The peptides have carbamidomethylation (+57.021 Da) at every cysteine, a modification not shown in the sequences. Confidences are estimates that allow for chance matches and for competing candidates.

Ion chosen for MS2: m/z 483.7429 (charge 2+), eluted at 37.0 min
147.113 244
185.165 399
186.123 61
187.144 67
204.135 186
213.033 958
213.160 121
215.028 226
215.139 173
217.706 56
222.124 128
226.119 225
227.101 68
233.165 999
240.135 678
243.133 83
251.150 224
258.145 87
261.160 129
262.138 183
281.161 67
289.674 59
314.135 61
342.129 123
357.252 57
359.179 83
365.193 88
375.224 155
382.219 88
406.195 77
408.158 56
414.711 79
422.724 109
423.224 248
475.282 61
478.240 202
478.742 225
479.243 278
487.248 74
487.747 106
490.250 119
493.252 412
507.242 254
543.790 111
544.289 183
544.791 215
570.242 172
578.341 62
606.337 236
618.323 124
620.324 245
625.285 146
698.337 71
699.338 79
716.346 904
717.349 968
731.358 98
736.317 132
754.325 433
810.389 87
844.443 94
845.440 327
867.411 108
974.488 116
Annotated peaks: y1 = 147.113, y2 = 262.138, y5 = 625.285, y6 = 754.325, y7 = 867.411, b2 = 213.160, y6-H2O = 736.317, a2 = 185.165
Match: VIEFSEDK (fairly high, 90%)
Modified residues: none
Molecular formula: C43H67N9O16
Error: +0.7 ppm
Bonds covered: 5 of 7
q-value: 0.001
Protein: Tight junction associated protein 1 (TJAP1, A0A3Q1M4E6)
Species: Bos taurus
Measured neutral mass: 965.471 Da
Another precursor seems to contribute: IHNQIPQITSDGK (3+, m/z 484.26): y2 = 204.135, b2 = 251.150, b3 = 365.193, y4 = 406.195, b4 = 493.252, y5 = 507.242, b5 = 606.337, y6 = 620.324, y8 = 845.440

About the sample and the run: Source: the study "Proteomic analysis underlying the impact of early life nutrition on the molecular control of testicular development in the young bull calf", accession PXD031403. In terms of species, the sample is from Bos taurus. Recorded for this sample: material: testes parenchyma. The protein sample was treated with trypsin for digestion. Data were collected with HCD fragmentation on Q Exactive.